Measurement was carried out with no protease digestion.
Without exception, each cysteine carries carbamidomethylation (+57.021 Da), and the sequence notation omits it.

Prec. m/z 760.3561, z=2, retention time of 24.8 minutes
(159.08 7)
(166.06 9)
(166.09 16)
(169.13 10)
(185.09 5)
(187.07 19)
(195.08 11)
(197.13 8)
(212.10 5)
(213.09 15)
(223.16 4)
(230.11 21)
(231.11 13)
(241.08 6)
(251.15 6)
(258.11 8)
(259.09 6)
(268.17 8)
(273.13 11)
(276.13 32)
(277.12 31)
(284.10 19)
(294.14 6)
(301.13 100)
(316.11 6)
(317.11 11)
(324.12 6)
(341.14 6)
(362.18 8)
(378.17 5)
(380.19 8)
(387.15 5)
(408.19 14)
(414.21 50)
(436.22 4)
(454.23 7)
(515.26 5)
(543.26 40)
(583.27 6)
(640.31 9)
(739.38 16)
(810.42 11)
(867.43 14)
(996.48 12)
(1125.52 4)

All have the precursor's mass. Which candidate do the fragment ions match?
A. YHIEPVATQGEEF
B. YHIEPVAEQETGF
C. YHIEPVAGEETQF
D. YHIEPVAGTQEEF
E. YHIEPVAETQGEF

YHIEPVAGEETQF, labeled C. Series b and y, matched ions: 7 for A, 7 for B, 11 for C, 8 for D and 7 for E.

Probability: 99%
Peak assignments: 166.09 y1, 294.14 y2, 301.13 b2, 414.21 b3, 543.26 b4, 640.31 b5, 739.38 b6, 810.42 b7, 867.43 b8, 996.48 b9, 1125.52 b10, 276.13 y2-H2O, 277.12 y2-NH3, 378.17 y3-NH3, 273.13 a2, 515.26 a4, 159.08 int(GE-CO), 169.13 int(PV-CO), 187.07 int(GE), 197.13 int(PV), 212.10 int(TQ-H2O), 223.16 int(HI-CO), 230.11 int(TQ), 241.08 int(EE-H2O), 251.15 int(HI), 258.11 int(AGE), 259.09 int(EE), 268.17 int(PVA), 316.11 int(GEE), 362.18 int(HIE-H2O), 380.19 int(HIE), 387.15 int(AGEE), 454.23 int(PVAGE), 583.27 int(PVAGEE)